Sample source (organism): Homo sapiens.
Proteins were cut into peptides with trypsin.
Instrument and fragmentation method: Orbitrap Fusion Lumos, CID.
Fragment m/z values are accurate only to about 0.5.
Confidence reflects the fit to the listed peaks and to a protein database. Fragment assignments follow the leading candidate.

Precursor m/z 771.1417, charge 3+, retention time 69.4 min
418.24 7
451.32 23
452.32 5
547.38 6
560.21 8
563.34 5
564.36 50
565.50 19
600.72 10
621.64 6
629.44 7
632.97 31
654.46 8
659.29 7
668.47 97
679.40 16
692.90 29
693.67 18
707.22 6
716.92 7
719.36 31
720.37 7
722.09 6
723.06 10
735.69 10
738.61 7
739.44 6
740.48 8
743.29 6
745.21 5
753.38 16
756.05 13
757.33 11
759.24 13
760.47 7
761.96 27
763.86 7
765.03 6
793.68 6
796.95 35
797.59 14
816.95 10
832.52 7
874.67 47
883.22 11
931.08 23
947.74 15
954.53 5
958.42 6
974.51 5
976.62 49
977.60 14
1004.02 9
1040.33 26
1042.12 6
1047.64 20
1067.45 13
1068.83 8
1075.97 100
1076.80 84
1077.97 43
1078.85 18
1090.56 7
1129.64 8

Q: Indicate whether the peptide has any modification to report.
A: Yes, list a TMTpro tag on the N-terminus, a TMTpro tag on K6 and a TMTpro tag on K13.

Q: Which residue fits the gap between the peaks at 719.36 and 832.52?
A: The interval measures 113.16 and matches leucine or isoleucine (L/I), residue mass 113.08.

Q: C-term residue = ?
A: Lysine, written K.

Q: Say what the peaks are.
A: y1 +K[TMTpro] = 451.32, y2 +I = 564.36, y3 +D = 679.40, y6 +PSL = 976.62, y7 +A = 1047.64, y8++ +K[TMTpro] = 740.48, y9++ +I = 796.95, y11++ +GD = 883.22, y12++ +E = 947.74, b1 +[TMTpro]-L = 418.24, b4 +EGD = 719.36, b5 +I = 832.52, b6++ +K[TMTpro] = 632.97, b7++ +A = 668.47, b8++ +P = 716.92, b10++ +SL = 816.95, b11++ +D = 874.67, b12++ +I = 931.08, y1 isotope = 452.32, y2 isotope = 565.50, b4 isotope = 720.37, y6 isotope = 977.60

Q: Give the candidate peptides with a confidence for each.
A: [TMTpro]-LEGDIK[TMTpro]APSLDIK[TMTpro] (secure)

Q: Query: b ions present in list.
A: b1, b4, b5, b6, b7, b8, b10, b11 and b12.

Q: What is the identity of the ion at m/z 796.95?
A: The signal at m/z 796.95 is annotated y9++: the last 9 residues (IKAPSLDIK), charge 2+.

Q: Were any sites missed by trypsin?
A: Yes; the enzyme missed 1, after K6.